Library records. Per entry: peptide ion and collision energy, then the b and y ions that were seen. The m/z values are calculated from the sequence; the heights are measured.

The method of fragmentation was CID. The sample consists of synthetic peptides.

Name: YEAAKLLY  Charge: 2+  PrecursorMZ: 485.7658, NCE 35
- (182.081,15) y1
- (293.113,53) b2
- (295.165,3) y2
- (364.150,8) b3
- (395.229,6) b7^2
- (408.249,1) y3
- (435.187,3) b4
- (536.344,5) y4
- (563.282,1) b5
- (607.381,13) y5
- (676.366,4) b6
- (678.419,100) y6
- (789.451,30) b7
- (807.461,5) y7

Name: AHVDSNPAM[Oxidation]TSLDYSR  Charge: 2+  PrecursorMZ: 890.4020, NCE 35
- (262.151,3) y2
- (308.172,15) b3
- (423.199,21) b4
- (425.214,26) y3
- (510.231,12) b5
- (540.241,17) y4
- (578.769,3) y10^2
- (624.274,47) b6
- (653.325,12) y5
- (721.326,4) b7
- (740.357,17) y6
- (786.354,12) y14^2
- (792.363,14) b8
- (841.405,38) y7
- (854.883,13) y15^2
- (939.399,14) b9
- (988.440,10) y8
- (1040.447,4) b10
- (1059.478,4) y9
- (1127.479,4) b11
- (1156.530,100) y10
- (1240.563,9) b12
- (1270.573,22) y11
- (1355.590,24) b13
- (1357.605,32) y12
- (1472.632,44) y13
- (1518.653,6) b14
- (1571.701,37) y14
- (1605.685,3) b15

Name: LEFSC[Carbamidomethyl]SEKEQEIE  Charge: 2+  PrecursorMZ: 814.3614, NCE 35
- (243.134,2) b2
- (261.145,4) y2
- (390.187,4) y3
- (477.234,2) b4
- (518.246,2) y4
- (555.742,1) b9^2
- (619.764,13) y10^2
- (637.265,4) b5
- (647.288,1) y5
- (684.293,100) b11^2
- (693.298,10) y11^2
- (724.297,3) b6
- (740.835,100) b12^2
- (757.819,3) y12^2
- (775.383,5) y6
- (853.340,8) b7
- (904.426,2) y7
- (981.435,4) b8
- (991.458,6) y8
- (1110.477,7) b9
- (1151.489,3) y9
- (1238.521,17) y10
- (1367.578,19) b11
- (1385.589,2) y11
- (1480.662,1) b12

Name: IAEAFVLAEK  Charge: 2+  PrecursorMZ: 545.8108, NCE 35
- (185.128,19) b2
- (276.155,5) y2
- (314.171,11) b3
- (347.193,27) y3
- (353.710,1) y6^2
- (385.208,15) b4
- (389.229,1) y7^2
- (453.750,9) y8^2
- (460.277,26) y4
- (489.269,5) y9^2
- (532.277,14) b5
- (559.345,23) y5
- (631.345,18) b6
- (706.413,39) y6
- (744.429,26) b7
- (777.451,39) y7
- (815.466,8) b8
- (906.493,100) y8
- (944.509,9) b9
- (977.530,4) y9

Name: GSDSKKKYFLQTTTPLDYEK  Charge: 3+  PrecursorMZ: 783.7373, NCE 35
- (260.088,4) b3
- (276.155,4) y2
- (347.120,3) b4
- (382.695,7) y6^2
- (433.219,3) y7^2
- (439.219,24) y3
- (447.738,5) b8^2
- (475.215,4) b5
- (483.743,3) y8^2
- (521.272,8) b9^2
- (554.246,9) y4
- (577.814,36) b10^2
- (598.296,8) y10^2
- (603.310,9) b6
- (641.843,74) b11^2
- (654.838,8) y11^2
- (667.330,9) y5
- (692.367,45) b12^2
- (728.372,7) y12^2
- (731.405,13) b7
- (742.891,41) b13^2
- (764.383,100) y6
- (793.415,16) b14^2
- (809.904,5) y13^2
- (841.941,4) b15^2
- (865.430,46) y7
- (873.951,11) y14^2
- (894.468,11) b8
- (898.483,14) b16^2
- (937.999,34) y15^2
- (955.997,62) b17^2
- (966.478,50) y8
- (1002.046,4) y16^2
- (1037.528,24) b18^2
- (1041.536,17) b9
- (1045.562,33) y17^2
- (1067.526,66) y9
- (1102.050,32) b19^2
- (1103.076,34) y18^2
- (1146.592,3) y19^2
- (1154.620,13) b10
- (1195.584,13) y10
- (1282.679,7) b11
- (1308.668,4) y11
- (1383.727,1) b12

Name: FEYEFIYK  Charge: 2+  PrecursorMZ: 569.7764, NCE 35
- (277.118,38) b2
- (310.176,7) y2
- (423.260,3) y3
- (431.721,1) y6^2
- (440.182,5) b3
- (699.371,13) y5
- (716.293,2) b5
- (829.377,3) b6
- (862.435,100) y6
- (991.477,5) y7
- (992.440,4) b7

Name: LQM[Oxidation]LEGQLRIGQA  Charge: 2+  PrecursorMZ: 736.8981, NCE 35
- (218.114,3) y2
- (242.150,11) b2
- (275.135,6) y3
- (388.219,20) y4
- (389.185,20) b3
- (502.269,13) b4
- (542.809,2) y10^2
- (543.292,16) b9^2
- (544.320,86) y5
- (599.834,14) b10^2
- (616.327,30) y11^2
- (628.345,9) b11^2
- (631.312,28) b5
- (657.404,70) y6
- (680.356,10) y12^2
- (688.333,13) b6
- (692.374,72) b12^2
- (785.463,14) y7
- (816.392,21) b7
- (842.484,100) y8
- (929.476,40) b8
- (971.527,49) y9
- (1084.611,36) y10
- (1085.577,90) b9
- (1198.661,43) b10
- (1231.646,39) y11
- (1255.683,14) b11

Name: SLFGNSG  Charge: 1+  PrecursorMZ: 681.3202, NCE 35
- (277.114,4) y3
- (334.136,7) y4
- (348.192,11) b3
- (405.213,7) b4
- (481.204,100) y5
- (519.256,39) b5
- (594.288,2) y6
- (606.288,53) b6

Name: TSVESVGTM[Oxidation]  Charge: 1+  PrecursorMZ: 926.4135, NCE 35
- (267.101,2) y2
- (288.155,3) b3
- (324.122,18) y3
- (417.198,13) b4
- (423.191,45) y4
- (504.230,5) b5
- (510.223,74) y5
- (603.298,100) b6
- (639.265,32) y6
- (660.320,23) b7
- (738.334,26) y7
- (761.368,39) b8

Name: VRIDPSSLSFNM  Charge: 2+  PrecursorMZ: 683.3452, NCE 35
- (256.177,2) b2
- (264.101,23) y2
- (369.261,4) b3
- (411.170,13) y3
- (434.748,2) b8^2
- (478.264,9) b9^2
- (484.288,48) b4
- (498.202,25) y4
- (551.798,6) b10^2
- (581.341,3) b5
- (608.820,100) b11^2
- (611.286,16) y5
- (633.811,4) y11^2
- (668.373,13) b6
- (698.318,4) y6
- (755.405,13) b7
- (785.350,1) y7
- (868.489,60) b8
- (882.403,29) y8
- (955.521,36) b9
- (997.430,2) y9
- (1102.589,51) b10
- (1110.514,3) y10
- (1216.632,7) b11

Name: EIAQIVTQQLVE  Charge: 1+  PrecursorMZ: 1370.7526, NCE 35
- (555.314,7) b5
- (654.382,29) b6
- (717.378,14) y6
- (755.430,21) b7
- (816.446,7) y7
- (883.488,71) b8
- (1011.547,57) b9
- (1124.631,100) b10
- (1128.626,7) y10
- (1223.699,71) b11

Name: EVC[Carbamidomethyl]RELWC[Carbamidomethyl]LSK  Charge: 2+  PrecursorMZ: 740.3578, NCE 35
- (234.145,21) y2
- (347.229,26) y3
- (507.260,59) y4
- (545.250,10) b4
- (546.287,3) y8^2
- (567.247,26) b8^2
- (623.789,8) b9^2
- (626.302,18) y9^2
- (667.305,13) b10^2
- (674.293,23) b5
- (675.836,38) y10^2
- (693.339,51) y5
- (787.377,54) b6
- (806.423,18) y6
- (935.466,10) y7
- (973.456,100) b7
- (1091.567,5) y8
- (1133.487,41) b8
- (1246.571,69) b9
- (1251.597,5) y9
- (1333.603,41) b10

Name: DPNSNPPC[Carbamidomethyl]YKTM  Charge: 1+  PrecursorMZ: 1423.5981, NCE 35
- (799.348,2) y6
- (896.400,46) y7
- (1010.443,4) y8
- (1045.404,4) b9
- (1097.475,8) y9
- (1173.499,2) b10
- (1211.518,10) y10
- (1274.547,3) b11
- (1308.571,100) y11